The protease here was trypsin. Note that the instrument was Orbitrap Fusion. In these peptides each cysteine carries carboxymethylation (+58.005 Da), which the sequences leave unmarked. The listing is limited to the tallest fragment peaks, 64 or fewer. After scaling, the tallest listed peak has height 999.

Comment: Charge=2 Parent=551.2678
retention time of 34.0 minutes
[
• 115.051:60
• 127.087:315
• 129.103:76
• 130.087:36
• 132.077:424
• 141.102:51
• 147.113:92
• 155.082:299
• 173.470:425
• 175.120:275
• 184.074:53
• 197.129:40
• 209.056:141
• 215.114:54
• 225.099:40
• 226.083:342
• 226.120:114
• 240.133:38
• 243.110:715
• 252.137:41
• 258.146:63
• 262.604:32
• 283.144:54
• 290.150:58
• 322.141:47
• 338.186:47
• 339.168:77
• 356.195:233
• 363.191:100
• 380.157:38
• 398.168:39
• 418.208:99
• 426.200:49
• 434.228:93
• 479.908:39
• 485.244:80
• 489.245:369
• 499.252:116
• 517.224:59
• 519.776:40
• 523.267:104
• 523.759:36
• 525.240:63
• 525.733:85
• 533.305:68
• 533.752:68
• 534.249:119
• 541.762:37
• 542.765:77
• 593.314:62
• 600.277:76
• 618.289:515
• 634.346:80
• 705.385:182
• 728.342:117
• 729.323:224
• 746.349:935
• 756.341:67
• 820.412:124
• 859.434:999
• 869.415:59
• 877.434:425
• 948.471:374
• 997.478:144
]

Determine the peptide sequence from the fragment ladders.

For the precursor at m/z 551.2678 in charge state 2+, the neutral mass is 1100.521 Da.

With water plus a proton (19.018) as the starting point, the y ladder from the C-terminus reads:
y1 175.120: +156.102 = R
y2 290.150: +115.030 = D
y3 418.208: +128.058 = Q
y4 489.245: +71.037 = A
y5 618.289: +129.044 = E
y6 746.349: +128.060 = Q
y7 859.434: +113.085 = L/I
Delta (MH+ - last y): 242.09 = a gap that fits N + Q (order open)

Series: b; read from: N-terminus; start: a proton (1.007):
b2 243.110: +242.103 = a gap that fits N + Q (order open)
b3 356.195: +113.085 = L/I

Putting the steps together: [gap 242.103]LQEAQDR. This is not a full sequence. L stands for leucine or isoleucine, which have the same mass.

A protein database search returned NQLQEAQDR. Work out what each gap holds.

242.103 Da is NQ, whose residues add up to 242.102.
The peptide's calculated mass is 1100.521 Da.

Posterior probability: 99%
Annotated peaks:
y1: 175.120
y2: 290.150
y3: 418.208
y4: 489.245
y5: 618.289
y6: 746.349
y7: 859.434
b2: 243.110
b3: 356.195
y5-H2O: 600.277
y6-H2O: 728.342
y6-NH3: 729.323
y8-H2O++: 485.244
b2-H2O: 225.099
b2-NH3: 226.083
b3-H2O: 338.186
b3-NH3: 339.168
a2: 215.114
precursor-NH3++: 542.765
internal QLQE: 499.252
Probably co-isolated: GPAGDATVASEK, 2+, precursor 551.77. Ions: y1 147.113, b2 155.082, b3 226.120, b4 283.144, y3 363.191, b5 398.168, y4 434.228, y6 634.346, y7 705.385, y8 820.412, y9 877.434, y10 948.471